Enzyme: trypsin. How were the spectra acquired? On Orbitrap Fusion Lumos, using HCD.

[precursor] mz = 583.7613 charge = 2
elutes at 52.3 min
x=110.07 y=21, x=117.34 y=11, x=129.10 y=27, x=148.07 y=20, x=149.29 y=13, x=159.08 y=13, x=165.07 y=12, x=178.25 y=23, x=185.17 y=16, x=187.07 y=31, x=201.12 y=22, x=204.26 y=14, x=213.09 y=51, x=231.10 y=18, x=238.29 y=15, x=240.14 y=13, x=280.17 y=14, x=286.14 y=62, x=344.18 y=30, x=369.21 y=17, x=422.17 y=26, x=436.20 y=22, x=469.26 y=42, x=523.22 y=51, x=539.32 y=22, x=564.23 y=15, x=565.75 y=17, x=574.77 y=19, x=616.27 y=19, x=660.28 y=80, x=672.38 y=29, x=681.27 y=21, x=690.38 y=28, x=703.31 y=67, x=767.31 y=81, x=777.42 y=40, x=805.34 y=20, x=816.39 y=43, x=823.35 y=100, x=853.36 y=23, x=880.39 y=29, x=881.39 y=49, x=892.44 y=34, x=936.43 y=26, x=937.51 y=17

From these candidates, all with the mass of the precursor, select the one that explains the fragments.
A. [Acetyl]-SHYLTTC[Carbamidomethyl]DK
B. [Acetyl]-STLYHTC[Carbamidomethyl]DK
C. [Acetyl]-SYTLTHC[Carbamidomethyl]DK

B fits best. Number of matched b and y ions: 2 for A, 7 for B and 2 for C.

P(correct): 99%
Assignments: 422.17 y3 | 523.22 y4 | 660.28 y5 | 823.35 y6 | 936.43 y7 | 231.10 b2 | 344.18 b3 | 129.10 y1-18 | 805.34 y6-18 | 213.09 b2-18 | 574.77 p-18^2 | 110.07 H immonium